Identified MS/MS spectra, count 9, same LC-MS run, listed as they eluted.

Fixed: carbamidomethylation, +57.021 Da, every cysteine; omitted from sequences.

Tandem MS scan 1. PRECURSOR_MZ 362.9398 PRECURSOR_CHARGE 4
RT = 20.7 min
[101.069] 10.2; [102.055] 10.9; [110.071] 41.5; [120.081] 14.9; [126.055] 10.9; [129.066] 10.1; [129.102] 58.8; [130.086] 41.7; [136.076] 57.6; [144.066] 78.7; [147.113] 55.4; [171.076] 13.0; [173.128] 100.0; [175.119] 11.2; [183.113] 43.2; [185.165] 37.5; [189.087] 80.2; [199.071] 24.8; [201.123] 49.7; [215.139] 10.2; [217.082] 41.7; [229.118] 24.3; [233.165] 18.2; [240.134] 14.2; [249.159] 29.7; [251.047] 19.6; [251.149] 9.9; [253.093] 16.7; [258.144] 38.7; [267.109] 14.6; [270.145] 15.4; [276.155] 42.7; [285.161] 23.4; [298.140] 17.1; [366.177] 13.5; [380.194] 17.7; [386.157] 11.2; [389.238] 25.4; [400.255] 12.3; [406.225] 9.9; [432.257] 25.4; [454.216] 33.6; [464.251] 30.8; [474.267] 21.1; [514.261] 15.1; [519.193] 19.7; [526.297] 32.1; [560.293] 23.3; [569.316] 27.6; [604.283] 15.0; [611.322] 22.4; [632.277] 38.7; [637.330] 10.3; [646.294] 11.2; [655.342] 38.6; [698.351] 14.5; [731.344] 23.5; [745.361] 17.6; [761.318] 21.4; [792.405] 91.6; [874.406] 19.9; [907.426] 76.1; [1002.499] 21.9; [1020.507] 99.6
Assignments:
175.119 → y1
258.144 → b2
761.318 → b6
874.406 → b7
240.134 → b2-H2O
102.055 → imm(E)
Interpretation: KEEMENLVISTR (90%)

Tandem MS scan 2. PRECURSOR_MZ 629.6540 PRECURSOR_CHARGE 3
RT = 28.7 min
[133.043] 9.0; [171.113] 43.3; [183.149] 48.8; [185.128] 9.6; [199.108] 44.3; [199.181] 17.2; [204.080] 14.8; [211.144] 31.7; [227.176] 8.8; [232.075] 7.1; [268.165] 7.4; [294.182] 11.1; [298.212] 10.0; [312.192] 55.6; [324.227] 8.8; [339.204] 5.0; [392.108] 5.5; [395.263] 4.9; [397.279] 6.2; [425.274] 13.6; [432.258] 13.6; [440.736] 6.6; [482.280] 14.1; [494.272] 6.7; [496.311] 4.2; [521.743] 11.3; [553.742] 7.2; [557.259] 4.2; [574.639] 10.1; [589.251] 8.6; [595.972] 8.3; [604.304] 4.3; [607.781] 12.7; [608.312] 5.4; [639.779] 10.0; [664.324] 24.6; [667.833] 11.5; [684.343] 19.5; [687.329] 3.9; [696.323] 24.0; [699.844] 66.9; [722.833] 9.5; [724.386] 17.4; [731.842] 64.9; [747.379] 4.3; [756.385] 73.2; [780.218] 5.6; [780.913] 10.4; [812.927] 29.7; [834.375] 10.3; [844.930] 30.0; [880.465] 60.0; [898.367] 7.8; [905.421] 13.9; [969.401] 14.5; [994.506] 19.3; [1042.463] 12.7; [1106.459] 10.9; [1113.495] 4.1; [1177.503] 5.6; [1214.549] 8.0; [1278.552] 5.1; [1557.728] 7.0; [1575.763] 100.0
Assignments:
432.258 → y3
604.304 → y5
898.367 → y7
969.401 → y8
1106.459 → y9
553.742 → y9 2+
1177.503 → y10
589.251 → y10 2+
1278.552 → y11
639.779 → y11 2+
696.323 → y12 2+
731.842 → y13 2+
1575.763 → y14
844.930 → y15 2+
595.972 → y16 3+
199.108 → b2
312.192 → b3
425.274 → b4
496.311 → b5
834.375 → y7-CH4SO
521.743 → y9-CH4SO 2+
557.259 → y10-CH4SO 2+
1214.549 → y11-CH4SO
607.781 → y11-CH4SO 2+
664.324 → y12-CH4SO 2+
687.329 → y12-H2O 2+
699.844 → y13-CH4SO 2+
722.833 → y13-H2O 2+
1557.728 → y14-H2O
812.927 → y15-CH4SO 2+
294.182 → b3-H2O
171.113 → a2
397.279 → a4
183.149 → PI-CO internal
185.128 → IA internal
199.181 → II-CO internal
211.144 → PI internal
227.176 → II internal
298.212 → IIA internal
324.227 → PII internal
395.263 → PIIA internal
Interpretation: TPIIALTAHAM[Oxidation]M[Oxidation]GDREK (99%)

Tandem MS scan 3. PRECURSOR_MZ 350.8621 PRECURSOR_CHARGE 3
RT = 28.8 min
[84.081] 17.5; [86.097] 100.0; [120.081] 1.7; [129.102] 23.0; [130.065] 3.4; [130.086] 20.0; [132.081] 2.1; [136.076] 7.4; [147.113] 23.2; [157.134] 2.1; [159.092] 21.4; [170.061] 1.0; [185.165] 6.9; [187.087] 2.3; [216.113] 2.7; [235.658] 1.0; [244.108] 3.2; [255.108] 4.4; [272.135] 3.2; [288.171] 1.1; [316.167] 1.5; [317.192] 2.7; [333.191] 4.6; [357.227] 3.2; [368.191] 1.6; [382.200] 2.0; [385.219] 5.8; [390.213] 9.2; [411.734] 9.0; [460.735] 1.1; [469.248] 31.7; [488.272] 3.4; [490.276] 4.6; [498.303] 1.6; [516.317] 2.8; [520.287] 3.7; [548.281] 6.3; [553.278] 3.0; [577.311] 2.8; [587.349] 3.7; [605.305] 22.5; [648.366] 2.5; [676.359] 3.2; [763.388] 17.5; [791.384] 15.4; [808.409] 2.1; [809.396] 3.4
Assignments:
147.113 → y1
333.191 → y2
390.213 → y3
553.278 → y4
411.734 → y6 2+
469.248 → y7 2+
385.219 → b3
498.303 → b4
129.102 → y1-H2O
130.086 → y1-NH3
316.167 → y2-NH3
460.735 → y7-NH3 2+
368.191 → b3-NH3
357.227 → a3
216.113 → GW-CO internal
244.108 → GW internal
272.135 → DR internal
490.276 → RLYG internal
548.281 → DRLY internal
84.081 → imm(K-NH3)
86.097 → imm(L/I)
136.076 → imm(Y)
159.092 → imm(W)
Interpretation: IDRLYGWK (99%)

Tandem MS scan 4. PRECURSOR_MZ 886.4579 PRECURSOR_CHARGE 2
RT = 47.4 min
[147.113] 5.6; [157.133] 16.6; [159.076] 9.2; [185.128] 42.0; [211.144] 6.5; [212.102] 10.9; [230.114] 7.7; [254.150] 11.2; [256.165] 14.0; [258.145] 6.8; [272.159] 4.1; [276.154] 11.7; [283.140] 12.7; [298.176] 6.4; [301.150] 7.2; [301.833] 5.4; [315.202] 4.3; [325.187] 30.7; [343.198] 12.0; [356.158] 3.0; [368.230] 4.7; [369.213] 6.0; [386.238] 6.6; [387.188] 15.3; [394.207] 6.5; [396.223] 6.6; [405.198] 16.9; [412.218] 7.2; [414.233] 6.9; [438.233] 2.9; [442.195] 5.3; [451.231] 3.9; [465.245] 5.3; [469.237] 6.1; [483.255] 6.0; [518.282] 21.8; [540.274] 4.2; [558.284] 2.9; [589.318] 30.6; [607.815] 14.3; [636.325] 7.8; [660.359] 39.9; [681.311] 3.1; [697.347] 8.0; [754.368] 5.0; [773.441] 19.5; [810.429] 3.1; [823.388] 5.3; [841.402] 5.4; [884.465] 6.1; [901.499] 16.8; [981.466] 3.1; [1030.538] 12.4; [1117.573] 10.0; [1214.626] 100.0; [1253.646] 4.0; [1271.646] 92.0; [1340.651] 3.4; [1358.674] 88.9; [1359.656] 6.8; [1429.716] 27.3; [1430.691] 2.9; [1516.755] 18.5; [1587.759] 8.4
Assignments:
147.113 → y1
276.154 → y2
405.198 → y3
518.282 → y4
589.318 → y5
660.359 → y6
773.441 → y7
901.499 → y8
1030.538 → y9
1117.573 → y10
1214.626 → y11
607.815 → y11 2+
1271.646 → y12
636.325 → y12 2+
1358.674 → y13
1429.716 → y14
1516.755 → y15
185.128 → b2
256.165 → b3
343.198 → b4
414.233 → b5
558.284 → b7
258.145 → y2-H2O
387.188 → y3-H2O
884.465 → y8-NH3
1253.646 → y12-H2O
325.187 → b4-H2O
396.223 → b5-H2O
483.255 → b6-H2O
540.274 → b7-H2O
981.466 → b11-H2O
157.133 → a2
315.202 → a4
386.238 → a5
159.076 → AS internal
212.102 → AAS-H2O internal
230.114 → AAS internal
301.150 → AASA internal
442.195 → PSEQ internal
Interpretation: LAASASGPSEQIAALEEK (99%)

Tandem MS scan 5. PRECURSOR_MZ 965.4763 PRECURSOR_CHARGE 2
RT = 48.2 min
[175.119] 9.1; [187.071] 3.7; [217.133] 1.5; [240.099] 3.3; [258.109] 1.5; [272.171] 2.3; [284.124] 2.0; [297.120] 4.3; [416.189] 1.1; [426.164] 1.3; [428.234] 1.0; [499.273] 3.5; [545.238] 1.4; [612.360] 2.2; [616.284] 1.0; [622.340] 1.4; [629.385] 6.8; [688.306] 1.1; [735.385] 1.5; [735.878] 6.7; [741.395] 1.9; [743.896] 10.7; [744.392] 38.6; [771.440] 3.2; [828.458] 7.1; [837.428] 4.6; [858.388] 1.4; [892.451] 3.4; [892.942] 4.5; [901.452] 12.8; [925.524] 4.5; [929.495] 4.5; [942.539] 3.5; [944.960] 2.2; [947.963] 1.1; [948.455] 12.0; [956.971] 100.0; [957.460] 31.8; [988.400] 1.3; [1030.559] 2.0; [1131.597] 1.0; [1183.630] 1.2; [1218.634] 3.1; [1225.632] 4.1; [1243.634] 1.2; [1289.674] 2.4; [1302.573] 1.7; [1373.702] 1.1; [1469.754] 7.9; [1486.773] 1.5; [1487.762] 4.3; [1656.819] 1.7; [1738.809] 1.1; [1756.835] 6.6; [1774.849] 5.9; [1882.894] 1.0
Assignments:
175.119 → y1
629.385 → y5
942.539 → y8
1486.773 → y13
743.896 → y13 2+
258.109 → b2
988.400 → b9
428.234 → y3-NH3
499.273 → y4-NH3
612.360 → y5-NH3
741.395 → y6-NH3
925.524 → y8-NH3
1225.632 → y11-NH3
1469.754 → y13-NH3
735.385 → y13-NH3 2+
892.451 → y16-NH3 2+
240.099 → b2-H2O
297.120 → b3-H2O
426.164 → b4-H2O
1738.809 → b16-NH3
956.971 → prec-NH3 2+
187.071 → GE internal
284.124 → GEP internal
545.238 → PFGNE internal
Interpretation: EQGEPFGNEALELANRR (90%)

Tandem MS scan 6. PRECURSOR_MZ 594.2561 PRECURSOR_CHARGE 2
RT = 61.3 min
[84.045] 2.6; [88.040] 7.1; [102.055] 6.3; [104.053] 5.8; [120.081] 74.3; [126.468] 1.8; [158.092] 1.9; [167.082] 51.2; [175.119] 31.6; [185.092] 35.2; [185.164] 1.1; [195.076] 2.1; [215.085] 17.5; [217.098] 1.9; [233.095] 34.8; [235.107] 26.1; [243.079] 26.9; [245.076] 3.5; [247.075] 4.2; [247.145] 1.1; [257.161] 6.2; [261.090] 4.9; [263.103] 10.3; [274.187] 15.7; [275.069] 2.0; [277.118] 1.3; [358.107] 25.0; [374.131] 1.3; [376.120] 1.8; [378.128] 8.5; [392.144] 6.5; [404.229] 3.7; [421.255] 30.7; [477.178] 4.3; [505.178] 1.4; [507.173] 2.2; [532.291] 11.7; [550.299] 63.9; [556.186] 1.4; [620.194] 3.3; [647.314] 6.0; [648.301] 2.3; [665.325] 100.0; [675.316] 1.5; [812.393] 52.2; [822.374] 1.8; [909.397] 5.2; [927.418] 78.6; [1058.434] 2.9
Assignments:
175.119 → y1
274.187 → y2
421.255 → y3
550.299 → y4
665.325 → y5
812.393 → y6
927.418 → y7
261.090 → b2
376.120 → b3
158.092 → y1-NH3
257.161 → y2-NH3
404.229 → y3-NH3
532.291 → y4-H2O
647.314 → y5-H2O
648.301 → y5-NH3
243.079 → b2-H2O
358.107 → b3-H2O
505.178 → b4-H2O
102.055 → a1
233.095 → a2
235.107 → DF-CO internal
245.076 → DE internal
247.075 → MD internal
247.145 → FV internal
263.103 → DF internal
277.118 → EF internal
374.131 → FDE-H2O internal
378.128 → DFD internal
392.144 → FDE internal
507.173 → DFDE internal
84.045 → imm(E-H2O)
88.040 → imm(D)
104.053 → imm(M)
120.081 → imm(F)
Interpretation: EMDFDEFVR (99%)

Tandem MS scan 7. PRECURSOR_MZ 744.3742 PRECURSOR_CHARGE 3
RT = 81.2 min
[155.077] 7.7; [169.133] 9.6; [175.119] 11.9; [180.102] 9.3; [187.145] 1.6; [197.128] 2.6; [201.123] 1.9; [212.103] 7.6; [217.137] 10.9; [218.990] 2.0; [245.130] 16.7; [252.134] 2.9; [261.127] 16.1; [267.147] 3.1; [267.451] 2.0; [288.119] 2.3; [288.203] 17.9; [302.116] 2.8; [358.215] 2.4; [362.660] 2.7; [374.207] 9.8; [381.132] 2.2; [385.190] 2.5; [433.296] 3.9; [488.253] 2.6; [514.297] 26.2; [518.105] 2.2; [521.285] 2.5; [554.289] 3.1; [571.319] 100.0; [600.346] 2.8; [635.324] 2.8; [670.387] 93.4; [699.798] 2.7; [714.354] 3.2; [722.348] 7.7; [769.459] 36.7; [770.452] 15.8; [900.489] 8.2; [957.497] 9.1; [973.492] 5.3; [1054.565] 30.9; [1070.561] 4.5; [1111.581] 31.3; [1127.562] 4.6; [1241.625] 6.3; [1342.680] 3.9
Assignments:
175.119 → y1
288.203 → y2
514.297 → y4
571.319 → y5
670.387 → y6
769.459 → y7
900.489 → y8
1054.565 → y10
1111.581 → y11
261.127 → b2
374.207 → b3
521.285 → b4
722.348 → b7
554.289 → y5-NH3
197.128 → b2-CH4SO
973.492 → b10-H2O
212.103 → GGP internal
288.119 → TEG internal
385.190 → PGMV internal
Interpretation: IM[Oxidation]LFSGGPATEGPGMVVGPELR (90%)

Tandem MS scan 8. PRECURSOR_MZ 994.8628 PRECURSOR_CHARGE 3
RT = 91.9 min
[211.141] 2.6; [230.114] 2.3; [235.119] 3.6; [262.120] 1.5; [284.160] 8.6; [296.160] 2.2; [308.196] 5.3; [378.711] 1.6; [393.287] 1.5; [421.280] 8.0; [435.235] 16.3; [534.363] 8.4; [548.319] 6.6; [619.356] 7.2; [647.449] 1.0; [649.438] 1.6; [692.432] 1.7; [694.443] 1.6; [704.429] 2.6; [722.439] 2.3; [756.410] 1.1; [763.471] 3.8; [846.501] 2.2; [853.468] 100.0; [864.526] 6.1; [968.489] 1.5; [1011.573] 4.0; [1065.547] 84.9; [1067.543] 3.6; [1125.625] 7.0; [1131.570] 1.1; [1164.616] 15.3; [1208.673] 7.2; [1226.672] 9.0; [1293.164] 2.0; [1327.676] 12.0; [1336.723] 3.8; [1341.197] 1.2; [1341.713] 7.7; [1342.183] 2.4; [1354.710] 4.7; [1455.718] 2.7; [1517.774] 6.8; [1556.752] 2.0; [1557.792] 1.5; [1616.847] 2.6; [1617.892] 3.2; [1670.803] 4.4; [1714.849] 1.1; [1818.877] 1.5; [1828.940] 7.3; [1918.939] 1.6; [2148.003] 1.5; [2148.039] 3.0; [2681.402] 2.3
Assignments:
435.235 → y3
548.319 → y4
619.356 → y5
756.410 → y6
378.711 → y6 2+
853.468 → y7
968.489 → y8
1065.547 → y9
1164.616 → y10
1327.676 → y11
1455.718 → y12
1670.803 → y14
1918.939 → y16
2148.039 → y19
2681.402 → y24
1341.197 → y24 2+
722.439 → b7
284.160 → b3-H2O
704.429 → b7-H2O
230.114 → TQ internal
235.119 → PH internal
262.120 → FN internal
308.196 → LPP internal
421.280 → LPPL internal
534.363 → PPLLL internal
Interpretation: STLPPLLLGTATFNTQYVPDPHALPYR (99%)

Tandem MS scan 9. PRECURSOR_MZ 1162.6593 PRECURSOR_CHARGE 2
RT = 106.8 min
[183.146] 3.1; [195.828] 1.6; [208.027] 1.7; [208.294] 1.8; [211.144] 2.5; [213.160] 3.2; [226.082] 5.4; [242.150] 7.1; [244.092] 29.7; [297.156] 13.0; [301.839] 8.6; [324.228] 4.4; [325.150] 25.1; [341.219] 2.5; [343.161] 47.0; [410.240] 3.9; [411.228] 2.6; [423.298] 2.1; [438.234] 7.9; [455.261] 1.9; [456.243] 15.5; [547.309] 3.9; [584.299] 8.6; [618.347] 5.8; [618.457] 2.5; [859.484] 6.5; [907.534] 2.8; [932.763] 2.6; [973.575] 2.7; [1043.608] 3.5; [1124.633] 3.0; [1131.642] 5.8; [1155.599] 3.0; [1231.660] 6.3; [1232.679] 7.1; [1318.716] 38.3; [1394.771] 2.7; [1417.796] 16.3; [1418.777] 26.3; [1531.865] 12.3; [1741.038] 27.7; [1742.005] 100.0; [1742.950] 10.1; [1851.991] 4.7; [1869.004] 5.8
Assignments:
547.309 → y5
618.347 → y6
859.484 → y8
1043.608 → y10
1318.716 → y13
1417.796 → y14
1741.038 → y17
244.092 → b2
343.161 → b3
456.243 → b4
584.299 → b5
907.534 → b8
226.082 → b2-H2O
325.150 → b3-H2O
438.234 → b4-H2O
211.144 → PL internal
213.160 → VL internal
242.150 → LQ internal
324.228 → PLL internal
341.219 → VLQ internal
423.298 → PLLV internal
455.261 → NVLQ internal
Interpretation: ENVLQPLLVSTSAIQLAAETVK (90%)

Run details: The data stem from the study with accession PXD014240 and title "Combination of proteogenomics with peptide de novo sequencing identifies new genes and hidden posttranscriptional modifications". The sample originates from Sordaria macrospora. Recorded for this sample: strain: R19027 (wild type); genotype: wild type; genome: PRJNA391581; material: mycelium; time: 7 days; medium: BMM liquid medium; method: trypsin digestion, pH 8. Digestion enzyme: trypsin.